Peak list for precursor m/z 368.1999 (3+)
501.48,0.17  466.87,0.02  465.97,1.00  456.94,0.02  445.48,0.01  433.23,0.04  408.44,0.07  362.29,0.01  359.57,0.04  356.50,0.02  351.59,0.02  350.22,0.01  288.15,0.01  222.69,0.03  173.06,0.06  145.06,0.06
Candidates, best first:
#1 TADLEEIRR (99%)
Chemical formula: C45H79N15O17; Error: +0.0 ppm; Explained intensity: 87%; Bond coverage: 4 of 8; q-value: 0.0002; Observed mass: 1101.578 Da; Order not shown by the fragments: L4-E6, I7-R9
Assigned peaks:
- 145.06: a2
- 173.06: b2
- 222.69: y3^2
- 408.44: y6^2
- 465.97: y7^2
- 501.48: y8^2

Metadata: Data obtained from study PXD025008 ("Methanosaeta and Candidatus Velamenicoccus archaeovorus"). Recorded for this sample: run type: fraction series; organism: Methanosaeta and Candidatus Velamenicoccus archaeovorus (enrichment culture); material: cells; medium: methanogenic medium with limonene as carbon source; extract: 10 000 S pellet (10kS cells); fraction: gel slice 02. Digestion was done with trypsin. Run on LTQ Orbitrap Velos, fragmented with CID. The fragment scans are low resolution (about ±0.5 m/z).